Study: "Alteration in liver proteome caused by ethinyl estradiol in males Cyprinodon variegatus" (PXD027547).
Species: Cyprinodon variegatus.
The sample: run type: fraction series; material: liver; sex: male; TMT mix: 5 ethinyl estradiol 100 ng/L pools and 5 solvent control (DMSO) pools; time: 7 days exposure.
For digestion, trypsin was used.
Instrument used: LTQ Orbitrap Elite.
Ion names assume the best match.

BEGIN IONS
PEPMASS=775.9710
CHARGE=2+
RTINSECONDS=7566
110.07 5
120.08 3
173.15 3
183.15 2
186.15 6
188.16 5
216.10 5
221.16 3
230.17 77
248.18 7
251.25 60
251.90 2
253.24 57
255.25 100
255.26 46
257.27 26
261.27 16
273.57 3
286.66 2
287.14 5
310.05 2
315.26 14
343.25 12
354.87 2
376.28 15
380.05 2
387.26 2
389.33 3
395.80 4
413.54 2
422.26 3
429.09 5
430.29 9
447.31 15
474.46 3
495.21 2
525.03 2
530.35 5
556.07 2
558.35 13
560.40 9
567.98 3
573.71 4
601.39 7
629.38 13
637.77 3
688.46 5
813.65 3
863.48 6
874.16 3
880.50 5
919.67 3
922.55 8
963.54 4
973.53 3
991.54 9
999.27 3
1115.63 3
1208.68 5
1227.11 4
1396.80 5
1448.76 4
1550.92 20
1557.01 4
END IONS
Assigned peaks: y1 +K(+229.16) at 376.28; y2 +A at 447.31; y3 +L at 560.40; y4 +Q at 688.46; y6 +FS at 922.55; y9 +SQA at 1208.68; b1 +(+229.16)-L at 343.25; b2 +S at 430.29; b3 +Q at 558.35; b4 +A at 629.38; b6 +FS at 863.48; b7 +Q at 991.54; b7-H2O at 973.53; a1 at 315.26; a3 at 530.35; a4 at 601.39; p at 1550.92; SQA internal at 287.14; F immonium at 120.08; whole tag at 230.17
Peptide: (+229.16)-LSQAFSQLAK(+229.16)
How sure: 0.99
Precursor error: +2.6 ppm; Intensity explained: 37%; Bonds covered: 8 of 9; Source protein: Phosphoacetylglucosamine mutase (A0A3Q2CJQ5); Residues: 188-197; Measured neutral mass: 1549.927 Da; Stretches of unproven order: F5-S6